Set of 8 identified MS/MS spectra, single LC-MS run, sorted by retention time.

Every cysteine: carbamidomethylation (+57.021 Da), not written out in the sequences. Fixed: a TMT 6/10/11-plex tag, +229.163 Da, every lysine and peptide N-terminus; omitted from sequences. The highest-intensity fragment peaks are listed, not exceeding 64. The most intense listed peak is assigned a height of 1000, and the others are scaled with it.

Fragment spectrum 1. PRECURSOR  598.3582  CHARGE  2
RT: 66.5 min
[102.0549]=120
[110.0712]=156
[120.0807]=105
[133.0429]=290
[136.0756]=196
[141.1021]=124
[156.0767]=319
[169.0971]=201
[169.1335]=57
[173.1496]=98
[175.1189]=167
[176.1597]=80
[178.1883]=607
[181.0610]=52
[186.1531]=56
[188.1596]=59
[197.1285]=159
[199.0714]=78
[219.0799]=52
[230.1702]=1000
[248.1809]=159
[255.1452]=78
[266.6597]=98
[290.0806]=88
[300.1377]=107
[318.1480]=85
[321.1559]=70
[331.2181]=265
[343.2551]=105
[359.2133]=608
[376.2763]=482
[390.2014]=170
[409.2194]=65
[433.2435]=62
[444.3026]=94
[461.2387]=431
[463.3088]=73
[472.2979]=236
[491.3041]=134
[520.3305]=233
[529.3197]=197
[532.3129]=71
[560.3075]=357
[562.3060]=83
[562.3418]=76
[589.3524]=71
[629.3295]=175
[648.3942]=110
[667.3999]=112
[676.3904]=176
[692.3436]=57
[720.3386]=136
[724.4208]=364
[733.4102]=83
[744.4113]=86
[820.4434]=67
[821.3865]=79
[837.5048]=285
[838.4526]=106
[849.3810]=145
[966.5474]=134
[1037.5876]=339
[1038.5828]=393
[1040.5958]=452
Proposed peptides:
#1 EIGFGSK (near certain)
PTMs: only the fixed ones
Formula: C49[13C]8H92N10[15N]2O15
Calculated monoisotopic mass: 1194.7014 Da
Matched intensity: 40%
Bonds covered: 6 of 6
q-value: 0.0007
Specificity: one end was not made by the enzyme
Stretches of unproven order: none
Fragment assignments:
[102.0549]=120 [E immonium]
[110.0712]=156 [?]
[120.0807]=105 [F immonium]
[133.0429]=290 [?]
[136.0756]=196 [?]
[141.1021]=124 [?]
[156.0767]=319 [?]
[169.0971]=201 [?]
[169.1335]=57 [?]
[173.1496]=98 [?]
[175.1189]=167 [?]
[176.1597]=80 [?]
[178.1883]=607 [?]
[181.0610]=52 [?]
[186.1531]=56 [?]
[188.1596]=59 [?]
[197.1285]=159 [?]
[199.0714]=78 [?]
[219.0799]=52 [?]
[230.1702]=1000 [intact tag]
[248.1809]=159 [?]
[255.1452]=78 [?]
[266.6597]=98 [?]
[290.0806]=88 [?]
[300.1377]=107 [?]
[318.1480]=85 [?]
[321.1559]=70 [?]
[331.2181]=265 [a1]
[343.2551]=105 [?]
[359.2133]=608 [b1]
[376.2763]=482 [y1]
[390.2014]=170 [?]
[409.2194]=65 [?]
[433.2435]=62 [?]
[444.3026]=94 [a2]
[461.2387]=431 [?]
[463.3088]=73 [y2]
[472.2979]=236 [b2]
[491.3041]=134 [?]
[520.3305]=233 [y3]
[529.3197]=197 [b3]
[532.3129]=71 [?]
[560.3075]=357 [?]
[562.3060]=83 [?]
[562.3418]=76 [?]
[589.3524]=71 [parent-H2O^2]
[629.3295]=175 [?]
[648.3942]=110 [a4]
[667.3999]=112 [y4]
[676.3904]=176 [b4]
[692.3436]=57 [?]
[720.3386]=136 [?]
[724.4208]=364 [y5]
[733.4102]=83 [b5]
[744.4113]=86 [?]
[820.4434]=67 [b6]
[821.3865]=79 [?]
[837.5048]=285 [y6]
[838.4526]=106 [?]
[849.3810]=145 [?]
[966.5474]=134 [?]
[1037.5876]=339 [?]
[1038.5828]=393 [?]
[1040.5958]=452 [?]

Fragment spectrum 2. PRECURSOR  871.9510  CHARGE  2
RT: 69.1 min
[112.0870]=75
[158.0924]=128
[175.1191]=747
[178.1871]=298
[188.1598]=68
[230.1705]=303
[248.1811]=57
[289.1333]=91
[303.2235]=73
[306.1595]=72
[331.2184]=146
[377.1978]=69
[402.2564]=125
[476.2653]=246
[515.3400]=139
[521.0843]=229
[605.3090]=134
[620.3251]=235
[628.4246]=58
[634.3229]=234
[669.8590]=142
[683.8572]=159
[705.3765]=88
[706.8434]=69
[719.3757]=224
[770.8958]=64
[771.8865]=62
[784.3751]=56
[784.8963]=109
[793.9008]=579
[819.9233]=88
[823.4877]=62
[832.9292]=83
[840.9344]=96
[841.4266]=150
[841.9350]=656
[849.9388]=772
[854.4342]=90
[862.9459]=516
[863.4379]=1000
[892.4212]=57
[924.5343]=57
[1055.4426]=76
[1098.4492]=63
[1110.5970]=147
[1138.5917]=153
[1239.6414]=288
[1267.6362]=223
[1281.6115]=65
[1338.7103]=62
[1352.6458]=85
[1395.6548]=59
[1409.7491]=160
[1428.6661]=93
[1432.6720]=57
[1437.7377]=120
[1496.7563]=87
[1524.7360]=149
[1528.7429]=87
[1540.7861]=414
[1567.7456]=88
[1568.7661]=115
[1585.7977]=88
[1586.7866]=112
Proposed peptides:
#1 TALINSTGEEVAMR, carrying a sodium ion in place of a proton (+21.982 Da) at an undetermined site (very likely)
Fragment assignments:
[112.0870]=75 [R-NH3 immonium]
[158.0924]=128 [y1-NH3]
[175.1191]=747 [y1]
[178.1871]=298 [?]
[188.1598]=68 [?]
[230.1705]=303 [intact tag]
[248.1811]=57 [?]
[289.1333]=91 [y2-NH3]
[303.2235]=73 [a1]
[306.1595]=72 [y2]
[331.2184]=146 [b1]
[377.1978]=69 [y3]
[402.2564]=125 [b2]
[476.2653]=246 [y4]
[515.3400]=139 [b3]
[521.0843]=229 [?]
[605.3090]=134 [y5]
[620.3251]=235 [?]
[628.4246]=58 [b4]
[634.3229]=234 [?]
[669.8590]=142 [?]
[683.8572]=159 [?]
[705.3765]=88 [?]
[706.8434]=69 [y13^2]
[719.3757]=224 [?]
[770.8958]=64 [?]
[771.8865]=62 [?]
[784.3751]=56 [?]
[784.8963]=109 [?]
[793.9008]=579 [?]
[819.9233]=88 [?]
[823.4877]=62 [?]
[832.9292]=83 [?]
[840.9344]=96 [?]
[841.4266]=150 [?]
[841.9350]=656 [?]
[849.9388]=772 [?]
[854.4342]=90 [?]
[862.9459]=516 [parent-H2O^2]
[863.4379]=1000 [parent-NH3^2]
[892.4212]=57 [?]
[924.5343]=57 [?]
[1055.4426]=76 [?]
[1098.4492]=63 [y10-NH3]
[1110.5970]=147 [a9]
[1138.5917]=153 [b9]
[1239.6414]=288 [a10]
[1267.6362]=223 [b10]
[1281.6115]=65 [?]
[1338.7103]=62 [?]
[1352.6458]=85 [?]
[1395.6548]=59 [y13-NH3]
[1409.7491]=160 [a12]
[1428.6661]=93 [?]
[1432.6720]=57 [?]
[1437.7377]=120 [b12]
[1496.7563]=87 [?]
[1524.7360]=149 [?]
[1528.7429]=87 [?]
[1540.7861]=414 [?]
[1567.7456]=88 [?]
[1568.7661]=115 [?]
[1585.7977]=88 [?]
[1586.7866]=112 [?]

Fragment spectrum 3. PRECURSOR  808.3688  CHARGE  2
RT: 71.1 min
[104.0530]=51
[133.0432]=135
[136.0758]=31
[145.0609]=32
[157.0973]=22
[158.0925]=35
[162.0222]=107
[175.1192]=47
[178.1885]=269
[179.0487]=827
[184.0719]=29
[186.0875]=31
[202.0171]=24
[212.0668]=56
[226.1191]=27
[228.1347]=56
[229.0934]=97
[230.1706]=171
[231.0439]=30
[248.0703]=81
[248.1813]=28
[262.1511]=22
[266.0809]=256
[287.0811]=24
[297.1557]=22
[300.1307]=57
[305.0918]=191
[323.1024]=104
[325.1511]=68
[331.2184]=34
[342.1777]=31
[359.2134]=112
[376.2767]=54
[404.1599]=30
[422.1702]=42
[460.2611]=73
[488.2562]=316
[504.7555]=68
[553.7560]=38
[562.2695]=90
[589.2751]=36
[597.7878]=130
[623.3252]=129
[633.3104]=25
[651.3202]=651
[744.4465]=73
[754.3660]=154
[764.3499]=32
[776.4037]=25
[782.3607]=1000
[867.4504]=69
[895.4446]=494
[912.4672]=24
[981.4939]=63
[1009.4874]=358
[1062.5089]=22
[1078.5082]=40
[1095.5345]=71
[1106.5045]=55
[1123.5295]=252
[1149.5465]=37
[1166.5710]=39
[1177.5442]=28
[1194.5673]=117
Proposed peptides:
#1 EEYMLNNAVGSC (near certain)
PTMs: only the fixed ones
Formula: C64[13C]4H107N16[15N]O24S2
Calculated monoisotopic mass: 1614.7221 Da
Matched intensity: 82%
Bonds covered: 11 of 11
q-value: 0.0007
Specificity: one end was not made by the enzyme
Stretches of unproven order: none
Fragment assignments:
[104.0530]=51 [M immonium]
[133.0432]=135 [C(cam) immonium]
[136.0758]=31 [Y immonium]
[145.0609]=32 [internal GS]
[157.0973]=22 [internal VG]
[158.0925]=35 [internal NA-CO]
[162.0222]=107 [?]
[175.1192]=47 [?]
[178.1885]=269 [?]
[179.0487]=827 [y1]
[184.0719]=29 [?]
[186.0875]=31 [internal NA]
[202.0171]=24 [?]
[212.0668]=56 [?]
[226.1191]=27 [?]
[228.1347]=56 [internal LN]
[229.0934]=97 [internal NN]
[230.1706]=171 [intact tag]
[231.0439]=30 [?]
[248.0703]=81 [y2-H2O]
[248.1813]=28 [?]
[262.1511]=22 [?]
[266.0809]=256 [y2]
[287.0811]=24 [?]
[297.1557]=22 [?]
[300.1307]=57 [internal NNA]
[305.0918]=191 [y3-H2O]
[323.1024]=104 [y3]
[325.1511]=68 [?]
[331.2184]=34 [a1]
[342.1777]=31 [internal LNN]
[359.2134]=112 [b1]
[376.2767]=54 [?]
[404.1599]=30 [y4-H2O]
[422.1702]=42 [y4]
[460.2611]=73 [a2]
[488.2562]=316 [b2]
[504.7555]=68 [?]
[553.7560]=38 [?]
[562.2695]=90 [?]
[589.2751]=36 [?]
[597.7878]=130 [?]
[623.3252]=129 [a3]
[633.3104]=25 [b3-H2O]
[651.3202]=651 [b3]
[744.4465]=73 [?]
[754.3660]=154 [a4]
[764.3499]=32 [b4-H2O]
[776.4037]=25 [?]
[782.3607]=1000 [b4]
[867.4504]=69 [a5]
[895.4446]=494 [b5]
[912.4672]=24 [?]
[981.4939]=63 [a6]
[1009.4874]=358 [b6]
[1062.5089]=22 [?]
[1078.5082]=40 [?]
[1095.5345]=71 [a7]
[1106.5045]=55 [b7-NH3]
[1123.5295]=252 [b7]
[1149.5465]=37 [?]
[1166.5710]=39 [a8]
[1177.5442]=28 [b8-NH3]
[1194.5673]=117 [b8]

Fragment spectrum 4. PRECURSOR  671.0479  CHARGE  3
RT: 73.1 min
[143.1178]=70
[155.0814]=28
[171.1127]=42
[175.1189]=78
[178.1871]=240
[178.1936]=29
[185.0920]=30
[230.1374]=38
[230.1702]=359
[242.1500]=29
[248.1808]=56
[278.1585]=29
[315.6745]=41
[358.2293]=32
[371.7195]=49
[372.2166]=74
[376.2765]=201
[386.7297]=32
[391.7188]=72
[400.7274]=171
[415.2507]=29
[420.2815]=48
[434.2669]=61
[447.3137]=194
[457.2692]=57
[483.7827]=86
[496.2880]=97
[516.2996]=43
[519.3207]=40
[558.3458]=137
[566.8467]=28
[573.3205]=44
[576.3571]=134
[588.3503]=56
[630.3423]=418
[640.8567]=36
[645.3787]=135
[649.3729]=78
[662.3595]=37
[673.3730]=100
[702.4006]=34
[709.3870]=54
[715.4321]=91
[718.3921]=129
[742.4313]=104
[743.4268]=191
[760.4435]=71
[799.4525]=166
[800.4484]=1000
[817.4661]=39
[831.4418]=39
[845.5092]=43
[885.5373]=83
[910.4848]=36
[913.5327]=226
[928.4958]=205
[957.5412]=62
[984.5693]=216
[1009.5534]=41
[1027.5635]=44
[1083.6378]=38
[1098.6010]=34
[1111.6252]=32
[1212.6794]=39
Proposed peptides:
#1 GAGTGGLGLAVEGPS(-18.01)EAK (very likely)
PTMs: dehydration on S15
Formula: C82[13C]8H149N21[15N]2O28
Calculated monoisotopic mass: 2010.1151 Da
Matched intensity: 69%
Bonds covered: 16 of 17
Stretches of unproven order: G1-A2
Fragment assignments:
[143.1178]=70 [internal GL-CO]
[155.0814]=28 [internal GP]
[171.1127]=42 [internal GL]
[175.1189]=78 [?]
[178.1871]=240 [?]
[178.1936]=29 [?]
[185.0920]=30 [?]
[230.1374]=38 [?]
[230.1702]=359 [intact tag]
[242.1500]=29 [internal GLA]
[248.1808]=56 [?]
[278.1585]=29 [?]
[315.6745]=41 [?]
[358.2293]=32 [b2]
[371.7195]=49 [y5^2]
[372.2166]=74 [?]
[376.2765]=201 [y1]
[386.7297]=32 [?]
[391.7188]=72 [y6-NH3^2]
[400.7274]=171 [?]
[415.2507]=29 [b3]
[420.2815]=48 [?]
[434.2669]=61 [?]
[447.3137]=194 [y2]
[457.2692]=57 [?]
[483.7827]=86 [?]
[496.2880]=97 [?]
[516.2996]=43 [b4]
[519.3207]=40 [?]
[558.3458]=137 [y3-H2O]
[566.8467]=28 [?]
[573.3205]=44 [b5]
[576.3571]=134 [y3]
[588.3503]=56 [?]
[630.3423]=418 [b6]
[640.8567]=36 [?]
[645.3787]=135 [y4]
[649.3729]=78 [?]
[662.3595]=37 [?]
[673.3730]=100 [?]
[702.4006]=34 [?]
[709.3870]=54 [?]
[715.4321]=91 [a7]
[718.3921]=129 [?]
[742.4313]=104 [y5]
[743.4268]=191 [b7]
[760.4435]=71 [?]
[799.4525]=166 [y6]
[800.4484]=1000 [b8]
[817.4661]=39 [?]
[831.4418]=39 [?]
[845.5092]=43 [?]
[885.5373]=83 [a9]
[910.4848]=36 [y7-H2O]
[913.5327]=226 [b9]
[928.4958]=205 [y7]
[957.5412]=62 [?]
[984.5693]=216 [b10]
[1009.5534]=41 [y8-H2O]
[1027.5635]=44 [y8]
[1083.6378]=38 [b11]
[1098.6010]=34 [y9]
[1111.6252]=32 [?]
[1212.6794]=39 [b12]

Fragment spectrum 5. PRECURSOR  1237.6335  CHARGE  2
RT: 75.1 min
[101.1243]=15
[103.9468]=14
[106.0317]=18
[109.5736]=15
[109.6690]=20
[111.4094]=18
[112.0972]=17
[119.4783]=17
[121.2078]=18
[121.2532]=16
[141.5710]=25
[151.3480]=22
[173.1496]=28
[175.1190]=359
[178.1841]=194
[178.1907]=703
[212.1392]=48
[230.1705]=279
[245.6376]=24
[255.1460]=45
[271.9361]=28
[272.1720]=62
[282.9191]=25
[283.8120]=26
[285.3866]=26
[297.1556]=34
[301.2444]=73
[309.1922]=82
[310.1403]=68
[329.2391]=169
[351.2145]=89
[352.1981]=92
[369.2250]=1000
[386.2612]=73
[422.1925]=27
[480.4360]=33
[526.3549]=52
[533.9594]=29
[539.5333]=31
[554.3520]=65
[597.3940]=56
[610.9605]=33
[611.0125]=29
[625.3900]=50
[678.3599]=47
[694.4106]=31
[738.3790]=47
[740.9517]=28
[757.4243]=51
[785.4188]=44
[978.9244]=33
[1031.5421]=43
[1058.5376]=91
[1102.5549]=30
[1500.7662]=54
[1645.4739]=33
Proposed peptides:
#1 VGPAACLCPGLSSPAQPPDPPR as its M+1 isotope (very likely)
PTMs: only the fixed ones
Formula: C104[13C]4H174N29[15N]O32S2
Calculated monoisotopic mass: 2472.2456 Da
Matched intensity: 60%
Bonds covered: 10 of 21
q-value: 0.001
Stretches of unproven order: P3-A4, L7-C8, P9-Q16, P17-D19
Fragment assignments:
[101.1243]=15 [?]
[103.9468]=14 [?]
[106.0317]=18 [?]
[109.5736]=15 [?]
[109.6690]=20 [?]
[111.4094]=18 [?]
[112.0972]=17 [?]
[119.4783]=17 [?]
[121.2078]=18 [?]
[121.2532]=16 [?]
[141.5710]=25 [?]
[151.3480]=22 [?]
[173.1496]=28 [?]
[175.1190]=359 [y1]
[178.1841]=194 [?]
[178.1907]=703 [?]
[212.1392]=48 [?]
[230.1705]=279 [intact tag]
[245.6376]=24 [?]
[255.1460]=45 [y2-NH3]
[271.9361]=28 [?]
[272.1720]=62 [y2]
[282.9191]=25 [?]
[283.8120]=26 [?]
[285.3866]=26 [?]
[297.1556]=34 [internal PAQ]
[301.2444]=73 [a1]
[309.1922]=82 [?]
[310.1403]=68 [internal PPD]
[329.2391]=169 [b1]
[351.2145]=89 [y3-H2O]
[352.1981]=92 [y3-NH3]
[369.2250]=1000 [y3]
[386.2612]=73 [b2]
[422.1925]=27 [?]
[480.4360]=33 [?]
[526.3549]=52 [a4]
[533.9594]=29 [?]
[539.5333]=31 [?]
[554.3520]=65 [b4]
[597.3940]=56 [a5]
[610.9605]=33 [?]
[611.0125]=29 [?]
[625.3900]=50 [b5]
[678.3599]=47 [y6]
[694.4106]=31 [?]
[738.3790]=47 [?]
[740.9517]=28 [?]
[757.4243]=51 [a6]
[785.4188]=44 [b6]
[978.9244]=33 [?]
[1031.5421]=43 [?]
[1058.5376]=91 [b8]
[1102.5549]=30 [?]
[1500.7662]=54 [?]
[1645.4739]=33 [?]

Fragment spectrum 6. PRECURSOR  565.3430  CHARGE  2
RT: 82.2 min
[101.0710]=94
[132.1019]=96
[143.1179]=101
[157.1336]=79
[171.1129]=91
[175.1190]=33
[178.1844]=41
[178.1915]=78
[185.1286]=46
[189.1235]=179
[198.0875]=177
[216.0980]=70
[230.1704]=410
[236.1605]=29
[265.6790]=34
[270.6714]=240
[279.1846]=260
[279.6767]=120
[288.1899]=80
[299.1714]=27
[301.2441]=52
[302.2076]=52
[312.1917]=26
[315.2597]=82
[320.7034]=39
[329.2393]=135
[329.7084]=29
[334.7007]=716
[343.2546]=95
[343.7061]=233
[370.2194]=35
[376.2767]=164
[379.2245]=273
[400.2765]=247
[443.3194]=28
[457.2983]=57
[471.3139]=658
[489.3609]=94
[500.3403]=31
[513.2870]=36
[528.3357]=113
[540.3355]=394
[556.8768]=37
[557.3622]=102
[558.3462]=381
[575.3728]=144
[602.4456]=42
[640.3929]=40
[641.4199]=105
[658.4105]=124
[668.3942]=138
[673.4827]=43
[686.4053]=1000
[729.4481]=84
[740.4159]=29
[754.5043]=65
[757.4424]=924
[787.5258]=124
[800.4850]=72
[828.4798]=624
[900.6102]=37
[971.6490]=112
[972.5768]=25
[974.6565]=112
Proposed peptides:
#1 VAASQAALGL (near certain)
PTMs: only the fixed ones
Formula: C47[13C]4H89N12[15N]O15
Calculated monoisotopic mass: 1128.6706 Da
Matched intensity: 60%
Bonds covered: 9 of 9
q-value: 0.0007
Specificity: one end was not made by the enzyme
Stretches of unproven order: none
Fragment assignments:
[101.0710]=94 [Q immonium]
[132.1019]=96 [y1]
[143.1179]=101 [?]
[157.1336]=79 [internal AL-CO]
[171.1129]=91 [y2-H2O]
[175.1190]=33 [?]
[178.1844]=41 [?]
[178.1915]=78 [?]
[185.1286]=46 [internal AL]
[189.1235]=179 [y2]
[198.0875]=177 [internal SQ-H2O]
[216.0980]=70 [internal SQ]
[230.1704]=410 [intact tag]
[236.1605]=29 [?]
[265.6790]=34 [?]
[270.6714]=240 [?]
[279.1846]=260 [?]
[279.6767]=120 [?]
[288.1899]=80 [?]
[299.1714]=27 [?]
[301.2441]=52 [a1]
[302.2076]=52 [y3]
[312.1917]=26 [?]
[315.2597]=82 [?]
[320.7034]=39 [?]
[329.2393]=135 [b1]
[329.7084]=29 [?]
[334.7007]=716 [?]
[343.2546]=95 [?]
[343.7061]=233 [?]
[370.2194]=35 [?]
[376.2767]=164 [?]
[379.2245]=273 [?]
[400.2765]=247 [b2]
[443.3194]=28 [a3]
[457.2983]=57 [?]
[471.3139]=658 [b3]
[489.3609]=94 [?]
[500.3403]=31 [?]
[513.2870]=36 [?]
[528.3357]=113 [?]
[540.3355]=394 [b4-H2O]
[556.8768]=37 [?]
[557.3622]=102 [?]
[558.3462]=381 [b4]
[575.3728]=144 [?]
[602.4456]=42 [?]
[640.3929]=40 [?]
[641.4199]=105 [?]
[658.4105]=124 [a5]
[668.3942]=138 [b5-H2O]
[673.4827]=43 [?]
[686.4053]=1000 [b5]
[729.4481]=84 [a6]
[740.4159]=29 [b6-NH3]
[754.5043]=65 [?]
[757.4424]=924 [b6]
[787.5258]=124 [?]
[800.4850]=72 [a7]
[828.4798]=624 [b7]
[900.6102]=37 [?]
[971.6490]=112 [?]
[972.5768]=25 [?]
[974.6565]=112 [?]

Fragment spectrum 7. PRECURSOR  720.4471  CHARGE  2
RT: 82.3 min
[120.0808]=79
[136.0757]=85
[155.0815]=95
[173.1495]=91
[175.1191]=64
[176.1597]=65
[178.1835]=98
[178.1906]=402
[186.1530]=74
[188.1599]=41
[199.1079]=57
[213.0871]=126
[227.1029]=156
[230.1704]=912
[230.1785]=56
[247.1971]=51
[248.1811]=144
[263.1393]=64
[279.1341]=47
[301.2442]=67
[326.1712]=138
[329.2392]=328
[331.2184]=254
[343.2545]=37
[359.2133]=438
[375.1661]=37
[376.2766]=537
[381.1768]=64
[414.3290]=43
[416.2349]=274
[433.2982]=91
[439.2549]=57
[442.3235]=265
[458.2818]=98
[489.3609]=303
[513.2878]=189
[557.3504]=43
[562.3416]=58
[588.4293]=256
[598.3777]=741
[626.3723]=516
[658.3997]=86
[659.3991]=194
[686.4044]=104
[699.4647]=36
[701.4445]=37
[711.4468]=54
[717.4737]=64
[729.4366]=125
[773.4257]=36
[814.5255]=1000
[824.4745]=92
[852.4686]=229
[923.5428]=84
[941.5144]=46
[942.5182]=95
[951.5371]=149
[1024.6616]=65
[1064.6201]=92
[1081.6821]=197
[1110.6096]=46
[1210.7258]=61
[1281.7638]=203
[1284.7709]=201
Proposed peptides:
#1 EGPIPEVLK (near certain)
PTMs: only the fixed ones
Formula: C61[13C]8H116N12[15N]2O18
Calculated monoisotopic mass: 1438.8801 Da
Matched intensity: 64%
Bonds covered: 8 of 8
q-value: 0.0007
Specificity: one end was not made by the enzyme
Stretches of unproven order: none
Fragment assignments:
[120.0808]=79 [?]
[136.0757]=85 [?]
[155.0815]=95 [internal GP]
[173.1495]=91 [?]
[175.1191]=64 [?]
[176.1597]=65 [?]
[178.1835]=98 [?]
[178.1906]=402 [?]
[186.1530]=74 [?]
[188.1599]=41 [?]
[199.1079]=57 [internal PE-CO]
[213.0871]=126 [?]
[227.1029]=156 [internal PE]
[230.1704]=912 [intact tag]
[230.1785]=56 [?]
[247.1971]=51 [?]
[248.1811]=144 [?]
[263.1393]=64 [?]
[279.1341]=47 [?]
[301.2442]=67 [?]
[326.1712]=138 [internal PEV]
[329.2392]=328 [?]
[331.2184]=254 [a1]
[343.2545]=37 [?]
[359.2133]=438 [b1]
[375.1661]=37 [?]
[376.2766]=537 [y1]
[381.1768]=64 [?]
[414.3290]=43 [?]
[416.2349]=274 [b2]
[433.2982]=91 [?]
[439.2549]=57 [internal IPEV]
[442.3235]=265 [?]
[458.2818]=98 [?]
[489.3609]=303 [y2]
[513.2878]=189 [b3]
[557.3504]=43 [?]
[562.3416]=58 [?]
[588.4293]=256 [y3]
[598.3777]=741 [a4]
[626.3723]=516 [b4]
[658.3997]=86 [?]
[659.3991]=194 [?]
[686.4044]=104 [?]
[699.4647]=36 [y4-H2O]
[701.4445]=37 [?]
[711.4468]=54 [parent-H2O^2]
[717.4737]=64 [y4]
[729.4366]=125 [?]
[773.4257]=36 [?]
[814.5255]=1000 [y5]
[824.4745]=92 [a6]
[852.4686]=229 [b6]
[923.5428]=84 [a7]
[941.5144]=46 [?]
[942.5182]=95 [?]
[951.5371]=149 [b7]
[1024.6616]=65 [y7]
[1064.6201]=92 [b8]
[1081.6821]=197 [y8]
[1110.6096]=46 [?]
[1210.7258]=61 [?]
[1281.7638]=203 [?]
[1284.7709]=201 [?]

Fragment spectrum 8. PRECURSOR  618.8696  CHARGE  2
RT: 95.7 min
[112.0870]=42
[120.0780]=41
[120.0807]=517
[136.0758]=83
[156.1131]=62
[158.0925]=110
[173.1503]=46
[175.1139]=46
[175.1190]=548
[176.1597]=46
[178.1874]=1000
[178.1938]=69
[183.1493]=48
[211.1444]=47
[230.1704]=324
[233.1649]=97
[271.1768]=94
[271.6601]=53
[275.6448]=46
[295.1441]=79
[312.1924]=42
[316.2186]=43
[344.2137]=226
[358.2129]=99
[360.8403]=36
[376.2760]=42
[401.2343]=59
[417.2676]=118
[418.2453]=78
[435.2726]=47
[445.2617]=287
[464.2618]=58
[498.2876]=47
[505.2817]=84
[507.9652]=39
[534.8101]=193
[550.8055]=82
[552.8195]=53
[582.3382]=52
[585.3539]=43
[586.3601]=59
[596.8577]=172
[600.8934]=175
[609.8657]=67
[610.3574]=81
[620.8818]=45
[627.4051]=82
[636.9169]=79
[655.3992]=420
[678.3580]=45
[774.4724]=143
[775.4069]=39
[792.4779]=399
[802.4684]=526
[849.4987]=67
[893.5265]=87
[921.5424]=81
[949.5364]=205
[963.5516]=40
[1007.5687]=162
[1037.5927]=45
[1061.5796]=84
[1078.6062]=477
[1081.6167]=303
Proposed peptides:
#1 NTPIFFIR (near certain)
PTMs: only the fixed ones
Formula: C57[13C]4H94N13[15N]O13
Calculated monoisotopic mass: 1235.7229 Da
Matched intensity: 55%
Bonds covered: 6 of 7
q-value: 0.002
Specificity: one end was not made by the enzyme
Stretches of unproven order: P3-I4
Fragment assignments:
[112.0870]=42 [R-NH3 immonium]
[120.0780]=41 [?]
[120.0807]=517 [F immonium]
[136.0758]=83 [?]
[156.1131]=62 [?]
[158.0925]=110 [y1-NH3]
[173.1503]=46 [?]
[175.1139]=46 [?]
[175.1190]=548 [y1]
[176.1597]=46 [?]
[178.1874]=1000 [?]
[178.1938]=69 [?]
[183.1493]=48 [internal PI-CO]
[211.1444]=47 [internal PI]
[230.1704]=324 [intact tag]
[233.1649]=97 [?]
[271.1768]=94 [y2-NH3]
[271.6601]=53 [?]
[275.6448]=46 [?]
[295.1441]=79 [internal FF]
[312.1924]=42 [internal TPI]
[316.2186]=43 [a1]
[344.2137]=226 [b1]
[358.2129]=99 [internal PIF]
[360.8403]=36 [?]
[376.2760]=42 [?]
[401.2343]=59 [?]
[417.2676]=118 [a2]
[418.2453]=78 [y3-NH3]
[435.2726]=47 [y3]
[445.2617]=287 [b2]
[464.2618]=58 [?]
[498.2876]=47 [?]
[505.2817]=84 [internal PIFF]
[507.9652]=39 [?]
[534.8101]=193 [?]
[550.8055]=82 [?]
[552.8195]=53 [?]
[582.3382]=52 [y4]
[585.3539]=43 [?]
[586.3601]=59 [?]
[596.8577]=172 [?]
[600.8934]=175 [?]
[609.8657]=67 [parent-H2O^2]
[610.3574]=81 [parent-NH3^2]
[620.8818]=45 [?]
[627.4051]=82 [a4]
[636.9169]=79 [?]
[655.3992]=420 [b4]
[678.3580]=45 [?]
[774.4724]=143 [a5]
[775.4069]=39 [?]
[792.4779]=399 [y6]
[802.4684]=526 [b5]
[849.4987]=67 [?]
[893.5265]=87 [y7]
[921.5424]=81 [a6]
[949.5364]=205 [b6]
[963.5516]=40 [?]
[1007.5687]=162 [?]
[1037.5927]=45 [?]
[1061.5796]=84 [?]
[1078.6062]=477 [?]
[1081.6167]=303 [?]

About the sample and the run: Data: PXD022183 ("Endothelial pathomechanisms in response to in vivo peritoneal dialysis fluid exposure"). Species sampled: Homo sapiens. Micro-dissected arteriolar rings lysed in urea/thiourea/CHAPS buffer, FASP tryptic digestion, TMT 10-plex labelling, pooled, high-pH reverse-phase offline fractionation, low-pH nano-LC-MS/MS with data-dependent top-15 HCD on Orbitrap. enzyme=trypsin. MS instrument: Q Exactive | fragmentation: HCD.